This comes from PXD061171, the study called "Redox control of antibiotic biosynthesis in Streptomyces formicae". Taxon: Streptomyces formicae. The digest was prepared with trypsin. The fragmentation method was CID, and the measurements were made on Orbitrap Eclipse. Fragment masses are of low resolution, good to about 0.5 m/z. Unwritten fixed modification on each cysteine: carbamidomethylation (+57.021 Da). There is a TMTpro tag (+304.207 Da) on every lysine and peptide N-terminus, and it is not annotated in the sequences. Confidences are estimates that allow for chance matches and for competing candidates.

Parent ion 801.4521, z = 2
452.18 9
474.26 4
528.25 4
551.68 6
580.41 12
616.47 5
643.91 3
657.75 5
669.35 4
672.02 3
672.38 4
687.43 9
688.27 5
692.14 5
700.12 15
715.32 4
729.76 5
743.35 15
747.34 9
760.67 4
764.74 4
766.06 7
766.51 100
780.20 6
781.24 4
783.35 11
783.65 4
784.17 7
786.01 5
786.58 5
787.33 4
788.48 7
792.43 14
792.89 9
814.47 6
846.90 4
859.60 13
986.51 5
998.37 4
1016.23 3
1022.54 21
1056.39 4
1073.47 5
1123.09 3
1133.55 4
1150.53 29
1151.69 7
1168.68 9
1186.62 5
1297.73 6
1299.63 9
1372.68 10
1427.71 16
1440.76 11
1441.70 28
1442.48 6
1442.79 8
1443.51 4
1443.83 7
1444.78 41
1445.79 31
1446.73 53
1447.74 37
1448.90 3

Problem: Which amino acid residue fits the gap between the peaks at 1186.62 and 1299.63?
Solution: Here the gap is 113.01, a match for leucine or isoleucine (L/I) with its residue mass of 113.08.

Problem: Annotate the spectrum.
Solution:
1150.53  y10
1022.54  y9
1427.71  b10
743.35  b3
792.43  prec-H2O^2
859.60  y8
580.41  b2
687.43  y6
452.18  b1
1299.63  b9
1168.68  b8-H2O
1151.69  y10 M+1
788.48  y7
814.47  b4
1186.62  b8
688.27  y6 M+1
986.51  b6
616.47  y5
1073.47  b7
1056.39  b7-NH3
715.32  a3
669.35  y6-H2O
1133.55  y10-NH3

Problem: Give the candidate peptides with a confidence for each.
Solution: FQYATASLLQR - 0.99